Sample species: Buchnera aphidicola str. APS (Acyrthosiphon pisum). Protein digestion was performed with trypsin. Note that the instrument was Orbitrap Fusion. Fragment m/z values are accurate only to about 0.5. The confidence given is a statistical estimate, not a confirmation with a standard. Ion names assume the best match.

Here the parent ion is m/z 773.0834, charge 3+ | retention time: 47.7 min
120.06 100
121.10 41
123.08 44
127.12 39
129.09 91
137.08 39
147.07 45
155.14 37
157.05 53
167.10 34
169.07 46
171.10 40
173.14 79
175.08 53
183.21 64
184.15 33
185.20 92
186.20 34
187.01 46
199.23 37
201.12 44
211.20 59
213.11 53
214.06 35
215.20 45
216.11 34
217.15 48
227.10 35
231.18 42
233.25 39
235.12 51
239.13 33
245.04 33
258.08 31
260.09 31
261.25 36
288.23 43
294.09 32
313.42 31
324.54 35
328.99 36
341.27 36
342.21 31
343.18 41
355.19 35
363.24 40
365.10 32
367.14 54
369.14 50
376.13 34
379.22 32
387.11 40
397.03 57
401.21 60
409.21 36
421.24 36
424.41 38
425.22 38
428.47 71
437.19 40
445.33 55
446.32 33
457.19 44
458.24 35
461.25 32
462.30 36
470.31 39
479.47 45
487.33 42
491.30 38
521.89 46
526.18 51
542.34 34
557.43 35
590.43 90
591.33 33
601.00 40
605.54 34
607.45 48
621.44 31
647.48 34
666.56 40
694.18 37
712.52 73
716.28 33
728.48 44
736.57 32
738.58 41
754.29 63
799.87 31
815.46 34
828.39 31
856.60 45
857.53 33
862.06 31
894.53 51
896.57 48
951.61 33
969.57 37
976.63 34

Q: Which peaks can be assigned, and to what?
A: y1 = 147.07 | y4 = 491.30 | y8 = 969.57 | y10^2 = 590.43 | y12^2 = 712.52 | y16^2 = 896.57 | b3 = 363.24 | b4 = 526.18 | b8 = 894.53 | b15^2 or y7 = 856.60 | imm F = 120.06

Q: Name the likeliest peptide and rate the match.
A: KSFYPGTIPFPLLHIDTGWK
Conf.: almost certain
Alternative assignments: none close

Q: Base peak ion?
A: That peak, m/z 120.06, is imm F: the immonium ion of phenylalanine.

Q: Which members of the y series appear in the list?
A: y1, y4, y8, y10, y12 and y16.

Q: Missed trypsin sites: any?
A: The sequence shows 1: after K1.

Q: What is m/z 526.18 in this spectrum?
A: The peak at m/z 526.18 is b4: the first 4 residues (KSFY), charge 1+.